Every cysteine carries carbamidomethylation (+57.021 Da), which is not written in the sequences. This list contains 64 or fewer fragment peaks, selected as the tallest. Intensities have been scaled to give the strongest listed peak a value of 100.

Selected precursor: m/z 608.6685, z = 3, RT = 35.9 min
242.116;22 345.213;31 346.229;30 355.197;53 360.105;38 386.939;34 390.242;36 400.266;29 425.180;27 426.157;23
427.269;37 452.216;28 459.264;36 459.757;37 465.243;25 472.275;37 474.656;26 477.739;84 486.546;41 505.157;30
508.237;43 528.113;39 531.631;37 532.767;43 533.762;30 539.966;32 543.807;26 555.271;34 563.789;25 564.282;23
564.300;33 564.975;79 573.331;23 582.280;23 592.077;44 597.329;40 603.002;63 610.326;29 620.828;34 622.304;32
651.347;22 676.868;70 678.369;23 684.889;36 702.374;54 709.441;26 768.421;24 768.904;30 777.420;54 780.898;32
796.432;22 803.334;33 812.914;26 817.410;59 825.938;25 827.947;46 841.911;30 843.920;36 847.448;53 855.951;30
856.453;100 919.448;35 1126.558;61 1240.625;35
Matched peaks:
573.331: y5
702.374: y6 +E
817.410: y7 +D
477.739: y8++ +H
1126.558: y10 +AT
563.789: y10++
676.868: y12++ +LI
855.951: y16++
472.275: b5
555.271: y10-NH3++
768.421: y14-NH3++
847.448: y16-NH3++
355.197: b4-H2O
603.002: precursor-NH3+++
360.105: DED internal
425.180: ATHD internal
Proposed sequence: LGTTVLIATHDEDLVAR
Certainty: good
Competing matches: n/a
Formula: C79H134N22O27; Theoretical neutral mass: 1822.9789 Da; Share of listed intensity explained: 31%; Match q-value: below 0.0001; Precursor neutral mass: 1822.984 Da

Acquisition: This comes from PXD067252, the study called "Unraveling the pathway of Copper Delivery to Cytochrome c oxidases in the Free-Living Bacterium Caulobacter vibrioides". This one is from Caulobacter vibrioides NA1000. Proteins were cut into peptides with trypsin. Data were collected on timsTOF Pro.